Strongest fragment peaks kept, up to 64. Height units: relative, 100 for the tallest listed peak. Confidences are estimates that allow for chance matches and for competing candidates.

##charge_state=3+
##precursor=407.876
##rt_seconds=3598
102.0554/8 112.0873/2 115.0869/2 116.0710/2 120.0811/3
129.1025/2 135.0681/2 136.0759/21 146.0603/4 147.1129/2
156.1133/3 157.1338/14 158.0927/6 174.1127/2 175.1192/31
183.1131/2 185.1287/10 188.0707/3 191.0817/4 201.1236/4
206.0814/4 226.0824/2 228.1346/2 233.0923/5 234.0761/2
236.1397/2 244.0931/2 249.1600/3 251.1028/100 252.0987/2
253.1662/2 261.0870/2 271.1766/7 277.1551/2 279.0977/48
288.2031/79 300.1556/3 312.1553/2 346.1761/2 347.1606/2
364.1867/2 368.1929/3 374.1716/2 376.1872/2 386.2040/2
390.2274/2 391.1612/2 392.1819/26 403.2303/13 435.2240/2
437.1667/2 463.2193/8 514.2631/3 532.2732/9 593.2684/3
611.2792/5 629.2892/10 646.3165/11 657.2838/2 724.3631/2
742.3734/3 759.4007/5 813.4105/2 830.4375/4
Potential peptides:
1. DYIALNEDLR, 0.90
2. DYLALNEDLR, 0.10
Leucine and isoleucine cannot be told apart here.
Matched intensity: 85% | Bonds covered: 8 of 9 | Neutral mass: 1220.606 Da | Residues whose order the peaks leave open: D1-Y2
Peak labels (top candidate): immonium E = 102.0554, immonium R-NH3 = 112.0873, immonium Y = 136.0759, internal-IA-CO = 157.1338, y1-NH3+ = 158.0927, y1+ = 175.1192, internal-IA = 185.1287, internal-NE-H2O = 226.0824, internal-LN = 228.1346, internal-NE = 244.0931, internal-YI-CO = 249.1600, a2+ = 251.1028, b2-H2O+ = 261.0870, y2-NH3+ = 271.1766, internal-YI = 277.1551, b2+ = 279.0977, y2+ = 288.2031, a3+ = 364.1867, b3-H2O+ = 374.1716, y3-NH3+ = 386.2040, b3+ = 392.1819, y3+ = 403.2303, a4+ = 435.2240, b4+ = 463.2193, y4-H2O+ = 514.2631, y4+ = 532.2732, y5-NH3+ = 629.2892, y5+ = 646.3165, y6-NH3+ = 742.3734, y6+ = 759.4007, y7-NH3+ = 813.4105, y7+ = 830.4375

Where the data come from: Taxonomy: Homo sapiens. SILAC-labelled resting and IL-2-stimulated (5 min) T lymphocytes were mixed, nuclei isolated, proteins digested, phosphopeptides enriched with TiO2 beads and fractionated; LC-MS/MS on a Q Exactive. The enzyme used for digestion was trypsin. Fragment ions were generated by HCD.